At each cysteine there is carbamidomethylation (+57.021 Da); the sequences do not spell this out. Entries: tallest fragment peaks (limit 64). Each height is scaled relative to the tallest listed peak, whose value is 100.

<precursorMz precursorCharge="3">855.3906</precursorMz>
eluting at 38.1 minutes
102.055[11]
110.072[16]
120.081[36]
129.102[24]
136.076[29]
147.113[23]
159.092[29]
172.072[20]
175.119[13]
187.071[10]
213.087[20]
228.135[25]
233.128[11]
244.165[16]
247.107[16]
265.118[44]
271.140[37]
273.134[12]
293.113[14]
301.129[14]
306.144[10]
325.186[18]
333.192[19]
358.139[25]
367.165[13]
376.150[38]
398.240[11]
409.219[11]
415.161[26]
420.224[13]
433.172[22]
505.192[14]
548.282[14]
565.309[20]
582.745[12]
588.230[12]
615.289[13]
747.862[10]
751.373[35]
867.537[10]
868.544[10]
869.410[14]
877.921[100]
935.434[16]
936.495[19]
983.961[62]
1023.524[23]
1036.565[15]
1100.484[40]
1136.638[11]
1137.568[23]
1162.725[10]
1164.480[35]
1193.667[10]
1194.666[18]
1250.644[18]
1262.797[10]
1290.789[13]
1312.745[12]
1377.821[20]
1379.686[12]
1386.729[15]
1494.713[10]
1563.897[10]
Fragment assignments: y1 175.12 | y3 409.22 | y5 565.31 | y7 751.37 | y9 936.50 | y10 1023.52 | y11 1137.57 | y12 1250.64 | y13 1379.69 | y14 1494.71 | y14^2+ 747.86 | y16^2+ 877.92 | y17^2+ 935.43 | y18^2+ 983.96 | b2 293.11 | y5-17 548.28 | y16-17^2+ 869.41 | b3-18 376.15 | b4-18 433.17 | a1 102.06 | a2 265.12 | int. GE 187.07 | int. PD 213.09 | int. LN 228.14 | int. TGF 306.14 | int. PYDE 505.19 | int. PDPYD 588.23 | imm(F) 120.08 | imm(Y) 136.08
Plausible peptides:
- EYTGFPDPYDELNSGKGEGVAYR (confidence 99%)
Modifications: none; Formula: C114H162N28O40; Precursor error: -0.1 ppm; Explained intensity: 53%; Protein: Myoferlin (Myof, Q69ZN7); Neutral mass: 2563.150 Da; Order not shown by the fragments: E1-Y2, T3-F5, P8-Y9, G15-K16, G17-E18, G19-V20, A21-Y22

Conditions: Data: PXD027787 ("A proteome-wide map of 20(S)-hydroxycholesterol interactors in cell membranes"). Sample from Mus musculus. Experimental condition: strain: NIH3T3; material: cell lysate; extract: biotinylated 20(S)-hydroxycholesterol probe pulldown. Proteins were cut into peptides with trypsin. Fragment ions were generated by HCD.